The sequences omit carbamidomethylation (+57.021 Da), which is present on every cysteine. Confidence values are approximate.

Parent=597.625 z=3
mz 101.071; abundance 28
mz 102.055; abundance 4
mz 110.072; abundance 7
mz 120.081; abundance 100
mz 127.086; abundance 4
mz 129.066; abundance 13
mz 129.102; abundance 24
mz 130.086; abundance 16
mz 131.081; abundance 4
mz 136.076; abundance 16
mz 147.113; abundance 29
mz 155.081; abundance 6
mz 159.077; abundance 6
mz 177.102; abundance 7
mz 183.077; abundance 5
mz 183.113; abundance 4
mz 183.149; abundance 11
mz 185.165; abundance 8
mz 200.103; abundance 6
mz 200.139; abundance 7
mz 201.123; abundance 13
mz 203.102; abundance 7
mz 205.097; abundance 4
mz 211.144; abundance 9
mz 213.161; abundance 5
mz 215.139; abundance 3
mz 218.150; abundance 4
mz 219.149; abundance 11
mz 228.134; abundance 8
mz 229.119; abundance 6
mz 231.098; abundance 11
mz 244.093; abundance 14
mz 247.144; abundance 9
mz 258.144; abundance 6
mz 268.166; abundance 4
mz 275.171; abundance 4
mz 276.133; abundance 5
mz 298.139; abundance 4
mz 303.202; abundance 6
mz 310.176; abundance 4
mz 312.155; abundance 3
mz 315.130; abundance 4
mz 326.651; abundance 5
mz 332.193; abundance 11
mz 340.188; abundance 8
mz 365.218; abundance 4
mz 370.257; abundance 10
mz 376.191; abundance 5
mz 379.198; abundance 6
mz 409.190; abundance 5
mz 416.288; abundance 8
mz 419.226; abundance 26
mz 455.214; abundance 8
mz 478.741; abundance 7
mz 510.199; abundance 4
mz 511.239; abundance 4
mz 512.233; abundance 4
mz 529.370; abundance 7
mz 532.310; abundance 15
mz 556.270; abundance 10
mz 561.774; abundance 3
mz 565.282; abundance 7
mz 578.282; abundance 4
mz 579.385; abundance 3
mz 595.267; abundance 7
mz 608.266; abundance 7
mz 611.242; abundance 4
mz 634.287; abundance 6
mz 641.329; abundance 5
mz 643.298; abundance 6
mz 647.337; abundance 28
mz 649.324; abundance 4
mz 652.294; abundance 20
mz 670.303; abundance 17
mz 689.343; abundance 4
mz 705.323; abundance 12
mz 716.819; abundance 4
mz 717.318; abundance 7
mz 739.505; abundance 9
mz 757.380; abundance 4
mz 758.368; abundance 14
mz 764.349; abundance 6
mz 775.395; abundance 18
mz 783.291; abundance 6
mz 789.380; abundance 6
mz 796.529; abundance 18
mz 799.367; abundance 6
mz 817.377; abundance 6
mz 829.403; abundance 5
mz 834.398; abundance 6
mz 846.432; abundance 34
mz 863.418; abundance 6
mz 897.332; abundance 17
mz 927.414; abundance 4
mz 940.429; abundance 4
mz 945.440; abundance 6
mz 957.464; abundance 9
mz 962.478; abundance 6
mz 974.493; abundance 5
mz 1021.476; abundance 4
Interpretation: PLEN[Deamidated]GTGFQAQDISGQK 0.99
Calculated monoisotopic mass: 1789.8483 Da | Organism: Homo sapiens | Observed mass: 1789.853 Da | Residues the ladder does not order: P1-L2, T6-G7
Labelled peaks: 101.071: imm(Q); 102.055: imm(E); 120.081: imm(F); 129.102: y1-H2O; 130.086: y1-NH3; 131.081: int GT-CO; 147.113: y1; 159.077: int GT; 177.102: int GF-CO; 183.113: int IS-H2O; 183.149: a2; 200.103: int QA; 201.123: int IS; 205.097: int GF; 211.144: b2; 229.119: int DI; 244.093: int QD; 258.144: y2-NH3; 275.171: y2; 276.133: int FQ; 315.130: int AQD; 332.193: y3; 340.188: b3; 379.198: y7-H2O++; 419.226: y4; 455.214: b4; 478.741: y9-H2O++; 512.233: b5; 532.310: y5; 595.267: b6-H2O; 647.337: y6; 652.294: b7-H2O; 670.303: b7; 757.380: y7-H2O; 758.368: y7-NH3; 775.395: y7; 789.380: a8; 799.367: b8-H2O; 817.377: b8; 829.403: y8-NH3; 846.432: y8; 927.414: b9-H2O; 945.440: b9; 957.464: y9-NH3; 974.493: y9

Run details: Source species: Homo sapiens. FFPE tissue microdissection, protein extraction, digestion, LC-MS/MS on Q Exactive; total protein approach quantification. Experimental condition: material: colorectal tissue, microdissected cells (FFPE); clinical group: adenoma. Digested with trypsin. Fragmented using HCD.